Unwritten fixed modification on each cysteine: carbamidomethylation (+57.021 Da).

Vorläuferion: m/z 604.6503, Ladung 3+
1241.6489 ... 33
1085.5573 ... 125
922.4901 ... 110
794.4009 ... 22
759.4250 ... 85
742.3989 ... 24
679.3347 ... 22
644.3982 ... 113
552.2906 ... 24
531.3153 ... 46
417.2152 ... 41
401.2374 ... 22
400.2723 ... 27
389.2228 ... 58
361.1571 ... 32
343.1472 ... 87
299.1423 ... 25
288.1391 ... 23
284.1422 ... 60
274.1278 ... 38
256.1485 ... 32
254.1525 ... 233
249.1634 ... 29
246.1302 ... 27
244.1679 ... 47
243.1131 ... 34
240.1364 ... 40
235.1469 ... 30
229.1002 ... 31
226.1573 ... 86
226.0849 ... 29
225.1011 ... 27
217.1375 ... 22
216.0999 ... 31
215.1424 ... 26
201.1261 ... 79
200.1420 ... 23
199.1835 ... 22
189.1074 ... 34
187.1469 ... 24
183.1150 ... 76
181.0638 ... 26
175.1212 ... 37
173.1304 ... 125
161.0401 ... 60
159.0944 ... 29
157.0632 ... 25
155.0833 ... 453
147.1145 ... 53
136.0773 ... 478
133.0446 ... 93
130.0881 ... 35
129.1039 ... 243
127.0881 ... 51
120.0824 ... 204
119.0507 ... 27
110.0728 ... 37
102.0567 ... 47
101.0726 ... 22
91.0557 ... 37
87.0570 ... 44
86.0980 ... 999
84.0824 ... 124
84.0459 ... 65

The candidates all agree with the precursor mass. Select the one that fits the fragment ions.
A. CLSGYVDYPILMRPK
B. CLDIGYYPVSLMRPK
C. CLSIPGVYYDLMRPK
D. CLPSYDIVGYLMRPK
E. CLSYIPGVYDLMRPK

CLSIPGVYYDLMRPK, listed as C. Tally of matched b and y ions: 7 for A, 6 for B, 11 for C, 6 for D and 9 for E.

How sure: near certain
Fragment ions:
84.0824,imm K-NH3
86.0980,imm L/I
127.0881,int(PG-CO)
129.1039,y1-H2O
130.0881,y1-NH3
133.0446,a1
136.0773,imm Y
147.1145,y1
155.0833,int(PG)
173.1304,int(LS-CO)
183.1150,int(LS-H2O)
201.1261,int(LS)
226.1573,y2-H2O
244.1679,y2
246.1302,a2
254.1525,int(PGV)
274.1278,b2
343.1472,b3-H2O
361.1571,b3
400.2723,y3
401.2374,int(LMR)
417.2152,int(PGVY)
531.3153,y4
644.3982,y5
742.3989,y6-NH3
759.4250,y6
922.4901,y7
1085.5573,y8
1241.6489,y10